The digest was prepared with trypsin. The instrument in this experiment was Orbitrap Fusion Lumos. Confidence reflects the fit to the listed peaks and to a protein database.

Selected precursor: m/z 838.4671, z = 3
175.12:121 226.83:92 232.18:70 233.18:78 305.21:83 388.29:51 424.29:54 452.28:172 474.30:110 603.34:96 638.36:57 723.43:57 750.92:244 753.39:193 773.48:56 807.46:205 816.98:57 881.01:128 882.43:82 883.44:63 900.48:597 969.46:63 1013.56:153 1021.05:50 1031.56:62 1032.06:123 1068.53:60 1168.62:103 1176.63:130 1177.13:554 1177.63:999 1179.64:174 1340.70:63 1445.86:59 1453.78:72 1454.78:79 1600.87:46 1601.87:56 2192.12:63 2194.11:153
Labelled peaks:
  175.12 y1
  305.21 tag ion
  424.29 a1
  452.28 b1
  474.30 y4
  603.34 y5
  638.36 b2
  723.43 y10^2+
  750.92 b7^2+
  753.39 b3
  807.46 b8^2+
  881.01 y13^2+
  882.43 b4
  900.48 y8
  969.46 b5
  1013.56 y9
  1031.56 y15^2+
  1032.06 y15^2+ M+1
  1068.53 b6
  1445.86 y10
Plausible peptides:
- [TMTpro]-FWDESVK[TMTpro]IPAEEVTVR: firm, 99%
Modified residues: a TMTpro tag on the N-terminus and a TMTpro tag on K7; Calculated monoisotopic mass: 2512.3823 Da; Precursor error: -1.1 ppm; Cleavages seen: 11 of 15; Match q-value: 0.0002; Precursor neutral mass: 2512.379 Da